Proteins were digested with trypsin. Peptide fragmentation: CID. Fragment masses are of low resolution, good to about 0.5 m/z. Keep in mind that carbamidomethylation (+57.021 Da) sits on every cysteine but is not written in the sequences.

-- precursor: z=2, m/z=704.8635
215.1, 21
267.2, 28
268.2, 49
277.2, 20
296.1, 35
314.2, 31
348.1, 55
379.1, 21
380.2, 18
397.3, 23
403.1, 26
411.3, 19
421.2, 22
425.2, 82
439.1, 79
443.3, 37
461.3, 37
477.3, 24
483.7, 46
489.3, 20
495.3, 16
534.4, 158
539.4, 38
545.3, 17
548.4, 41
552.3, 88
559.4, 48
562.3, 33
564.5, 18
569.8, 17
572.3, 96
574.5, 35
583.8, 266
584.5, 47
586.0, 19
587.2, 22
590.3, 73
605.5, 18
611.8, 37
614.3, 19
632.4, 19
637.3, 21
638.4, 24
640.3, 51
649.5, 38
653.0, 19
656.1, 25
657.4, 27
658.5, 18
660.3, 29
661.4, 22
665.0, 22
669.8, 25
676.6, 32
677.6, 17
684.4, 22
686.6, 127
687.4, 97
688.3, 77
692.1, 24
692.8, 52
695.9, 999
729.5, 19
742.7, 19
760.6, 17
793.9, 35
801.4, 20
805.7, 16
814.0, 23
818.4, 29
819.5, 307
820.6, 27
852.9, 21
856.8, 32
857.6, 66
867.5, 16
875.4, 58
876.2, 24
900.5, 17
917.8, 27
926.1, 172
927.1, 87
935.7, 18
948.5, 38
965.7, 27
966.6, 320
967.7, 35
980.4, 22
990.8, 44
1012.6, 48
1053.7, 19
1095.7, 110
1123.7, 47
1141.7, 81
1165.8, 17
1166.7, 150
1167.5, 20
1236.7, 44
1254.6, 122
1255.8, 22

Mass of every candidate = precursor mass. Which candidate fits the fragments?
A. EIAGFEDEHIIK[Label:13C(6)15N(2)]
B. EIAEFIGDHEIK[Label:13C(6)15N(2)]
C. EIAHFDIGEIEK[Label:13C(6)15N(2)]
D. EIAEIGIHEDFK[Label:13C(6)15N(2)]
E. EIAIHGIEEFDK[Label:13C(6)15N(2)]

The answer is B. Matches among the b and y ions: 9 for A, 20 for B, 9 for C, 10 for D and 9 for E.

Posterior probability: 99%
Identified fragments: 268.2 y2, 397.3 y3, 534.4 y4, 649.5 y5, 819.5 y7, 966.6 y8, 1095.7 y9, 1166.7 y10, 583.8 y10 2+, 314.2 b3, 443.3 b4, 590.3 b5, 875.4 b8, 1012.6 b9, 1141.7 b10, 1254.6 b11, 948.5 y8-H2O, 296.1 b3-H2O, 425.2 b4-H2O, 572.3 b5-H2O, 857.6 b8-H2O, 1236.7 b11-H2O, 215.1 a2, 562.3 a5, 695.9 precursor-H2O 2+, 820.6 y7 iso1, 967.7 y8 iso1, 1167.5 y10 iso1, 1255.8 b11 iso1